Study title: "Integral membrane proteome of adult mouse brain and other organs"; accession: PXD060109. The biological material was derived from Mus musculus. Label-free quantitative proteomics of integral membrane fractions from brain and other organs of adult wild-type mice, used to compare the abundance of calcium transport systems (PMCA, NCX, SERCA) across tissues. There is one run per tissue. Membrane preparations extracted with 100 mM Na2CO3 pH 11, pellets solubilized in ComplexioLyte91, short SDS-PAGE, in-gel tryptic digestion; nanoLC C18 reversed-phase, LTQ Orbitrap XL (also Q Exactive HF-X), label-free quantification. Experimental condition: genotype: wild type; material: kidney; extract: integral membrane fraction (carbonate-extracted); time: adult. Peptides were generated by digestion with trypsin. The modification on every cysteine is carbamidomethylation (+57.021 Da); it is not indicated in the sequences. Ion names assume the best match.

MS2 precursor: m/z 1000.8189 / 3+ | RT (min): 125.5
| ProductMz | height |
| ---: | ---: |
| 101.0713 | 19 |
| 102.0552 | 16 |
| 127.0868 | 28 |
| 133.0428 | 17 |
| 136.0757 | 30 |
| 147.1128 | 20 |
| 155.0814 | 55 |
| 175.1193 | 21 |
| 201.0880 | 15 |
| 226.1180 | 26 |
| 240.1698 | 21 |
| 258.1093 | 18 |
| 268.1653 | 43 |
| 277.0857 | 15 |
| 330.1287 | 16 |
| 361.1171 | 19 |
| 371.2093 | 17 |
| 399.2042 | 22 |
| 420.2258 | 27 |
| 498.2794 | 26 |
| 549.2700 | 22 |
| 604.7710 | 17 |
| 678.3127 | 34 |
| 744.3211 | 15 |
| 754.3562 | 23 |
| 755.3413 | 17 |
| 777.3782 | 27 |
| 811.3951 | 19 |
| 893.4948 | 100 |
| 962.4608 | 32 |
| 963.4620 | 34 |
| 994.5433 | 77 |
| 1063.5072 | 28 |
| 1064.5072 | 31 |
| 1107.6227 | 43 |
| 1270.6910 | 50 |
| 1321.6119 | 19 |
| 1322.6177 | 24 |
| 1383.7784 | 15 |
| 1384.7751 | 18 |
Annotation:
y1	175.12
y8	893.49
y9	994.54
y10	1107.62
y11	1270.69
y12	1383.78
b2	155.08
b3	268.17
b4	399.20
b5	498.28
a2	127.09
a3	240.17
a4	371.21
int M[+15.9949]E	277.09
immonium Q	101.07
immonium E	102.06
immonium Y	136.08
y12 iso1	1384.78
Sequence: GPIMVNSNYYAM[+15.9949]EMLYITPTHIQAAR (55%); else GPIMVNSNYYAMEM[+15.9949]LYITPTHIQAAR (35%)
Same sequence; the site is what is uncertain.
Taxon: Mus musculus | Precursor neutral mass: 2999.435 Da
Likely co-fragmented peptide: LDPQLQLHCSDEIANLCAEEAAAQEQTGQVEECLK/4 at m/z 1000.21, with y1 147.11, y3 420.23, y4 549.27, y5 678.31, y6 777.38, y8 962.46, y9 1063.51